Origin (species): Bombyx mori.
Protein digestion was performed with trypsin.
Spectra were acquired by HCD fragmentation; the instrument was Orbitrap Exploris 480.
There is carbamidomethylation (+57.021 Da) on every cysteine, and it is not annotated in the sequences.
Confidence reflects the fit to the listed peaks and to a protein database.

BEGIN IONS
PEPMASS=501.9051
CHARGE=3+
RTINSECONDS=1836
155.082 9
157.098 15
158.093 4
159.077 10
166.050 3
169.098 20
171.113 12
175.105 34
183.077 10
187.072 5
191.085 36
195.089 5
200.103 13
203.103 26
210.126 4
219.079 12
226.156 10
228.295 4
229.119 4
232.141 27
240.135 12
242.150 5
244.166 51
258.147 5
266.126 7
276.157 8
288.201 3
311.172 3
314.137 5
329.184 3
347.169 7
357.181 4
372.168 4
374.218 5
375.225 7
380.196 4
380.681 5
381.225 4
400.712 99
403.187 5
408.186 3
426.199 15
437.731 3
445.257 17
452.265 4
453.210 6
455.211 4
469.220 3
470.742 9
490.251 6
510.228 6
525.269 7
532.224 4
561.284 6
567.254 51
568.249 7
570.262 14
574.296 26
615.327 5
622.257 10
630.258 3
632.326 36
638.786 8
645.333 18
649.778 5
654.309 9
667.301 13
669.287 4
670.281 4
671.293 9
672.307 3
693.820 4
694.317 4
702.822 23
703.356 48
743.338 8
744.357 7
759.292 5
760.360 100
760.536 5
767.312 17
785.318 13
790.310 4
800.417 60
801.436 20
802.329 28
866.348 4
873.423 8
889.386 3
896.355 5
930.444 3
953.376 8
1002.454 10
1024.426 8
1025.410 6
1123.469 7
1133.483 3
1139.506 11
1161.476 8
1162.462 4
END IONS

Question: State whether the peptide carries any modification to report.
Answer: Negative.

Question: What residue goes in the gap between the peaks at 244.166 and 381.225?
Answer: It works out to 137.059, which fits histidine (H) (residue mass 137.059).

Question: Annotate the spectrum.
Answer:
- 171.11: b2
- 210.13: b3-H2O
- 226.16: y2-H2O
- 244.17: y2
- 381.23: y3
- 426.20: y10³⁺
- 452.27: y4
- 570.26: y9²⁺
- 615.33: y5
- 638.79: y10²⁺
- 667.30: y11²⁺
- 693.82: y12-H2O²⁺
- 694.32: y12-NH3²⁺
- 702.82: y12²⁺
- 744.36: y6
- 873.42: y7
- 889.39: b8
- 1002.45: y8
- 1123.47: b10
- 1139.51: y9

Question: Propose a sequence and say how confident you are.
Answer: VAGHHEEEYAHPK
P(correct): 99%